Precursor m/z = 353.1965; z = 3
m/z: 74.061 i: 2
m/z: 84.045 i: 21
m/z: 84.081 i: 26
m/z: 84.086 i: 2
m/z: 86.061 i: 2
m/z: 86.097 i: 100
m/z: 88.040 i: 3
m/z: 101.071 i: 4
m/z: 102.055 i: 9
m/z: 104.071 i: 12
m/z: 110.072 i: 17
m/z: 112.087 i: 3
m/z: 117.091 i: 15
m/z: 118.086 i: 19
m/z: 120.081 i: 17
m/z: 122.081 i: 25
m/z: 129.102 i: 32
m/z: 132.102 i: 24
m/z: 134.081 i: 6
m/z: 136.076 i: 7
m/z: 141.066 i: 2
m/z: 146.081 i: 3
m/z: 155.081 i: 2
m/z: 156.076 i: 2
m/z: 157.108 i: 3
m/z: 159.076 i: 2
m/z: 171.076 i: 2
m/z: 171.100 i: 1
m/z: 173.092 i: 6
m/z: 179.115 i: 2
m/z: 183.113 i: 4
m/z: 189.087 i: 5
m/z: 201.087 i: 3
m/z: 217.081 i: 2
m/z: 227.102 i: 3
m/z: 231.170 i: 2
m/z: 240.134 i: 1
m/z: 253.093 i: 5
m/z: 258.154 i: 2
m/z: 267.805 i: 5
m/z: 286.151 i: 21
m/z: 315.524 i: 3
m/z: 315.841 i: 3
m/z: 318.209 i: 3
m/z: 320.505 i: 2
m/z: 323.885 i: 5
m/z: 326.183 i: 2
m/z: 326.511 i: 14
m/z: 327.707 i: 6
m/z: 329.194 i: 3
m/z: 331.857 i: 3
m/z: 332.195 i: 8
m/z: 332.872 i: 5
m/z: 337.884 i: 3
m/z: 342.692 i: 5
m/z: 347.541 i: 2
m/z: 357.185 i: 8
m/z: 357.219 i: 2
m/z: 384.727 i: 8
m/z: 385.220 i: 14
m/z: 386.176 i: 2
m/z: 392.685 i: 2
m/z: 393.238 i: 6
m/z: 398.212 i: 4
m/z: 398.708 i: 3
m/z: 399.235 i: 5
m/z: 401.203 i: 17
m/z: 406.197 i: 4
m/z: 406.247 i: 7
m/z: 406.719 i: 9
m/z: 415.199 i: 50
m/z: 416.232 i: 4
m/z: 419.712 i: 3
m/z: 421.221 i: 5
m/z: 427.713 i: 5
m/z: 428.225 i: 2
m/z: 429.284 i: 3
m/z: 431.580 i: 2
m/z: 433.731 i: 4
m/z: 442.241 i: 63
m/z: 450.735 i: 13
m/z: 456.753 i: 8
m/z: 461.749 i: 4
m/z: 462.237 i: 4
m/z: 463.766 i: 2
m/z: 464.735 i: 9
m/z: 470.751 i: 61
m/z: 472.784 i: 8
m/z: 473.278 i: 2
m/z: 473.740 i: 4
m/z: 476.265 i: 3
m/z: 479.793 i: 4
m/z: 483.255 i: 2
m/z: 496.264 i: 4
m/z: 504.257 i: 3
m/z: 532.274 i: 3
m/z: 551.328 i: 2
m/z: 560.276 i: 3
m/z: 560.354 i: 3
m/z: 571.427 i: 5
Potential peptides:
1. REVIRNDGV: confident
Modifications: none | Molecular formula: C43H76N16O15 | Calculated monoisotopic mass: 1056.5676 Da | Intensity explained: 40% | Backbone bonds with an ion: 7 of 8 | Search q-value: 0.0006 | Organism: Homo sapiens
Peak identities:
84.045: imm(E-H2O)
86.097: imm(L/I)
88.040: imm(D)
102.055: imm(E)
112.087: imm(R-NH3)
118.086: y1
258.154: a2
286.151: b2
327.707: b5²⁺
384.727: b6²⁺
385.220: b3
386.176: internal-RND
433.731: b7-NH3²⁺
442.241: b7²⁺
461.749: b8-H2O²⁺
462.237: b8-NH3²⁺
470.751: b8²⁺
560.276: y5

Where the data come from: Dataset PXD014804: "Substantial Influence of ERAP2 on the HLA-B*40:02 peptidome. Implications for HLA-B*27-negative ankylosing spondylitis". The material is from Homo sapiens. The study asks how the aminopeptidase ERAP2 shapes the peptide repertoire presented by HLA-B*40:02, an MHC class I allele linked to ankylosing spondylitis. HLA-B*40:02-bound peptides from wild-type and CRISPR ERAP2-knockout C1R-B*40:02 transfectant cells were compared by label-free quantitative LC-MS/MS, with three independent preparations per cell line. The sample: strain: HMy2.C1R transfected with HLA-B*40:02; material: B lymphoblastoid cells; extract: HLA class I-bound peptides (W6/32 immunoaffinity, acid elution). The samples were not digested with a protease. Measured on Q Exactive (HCD).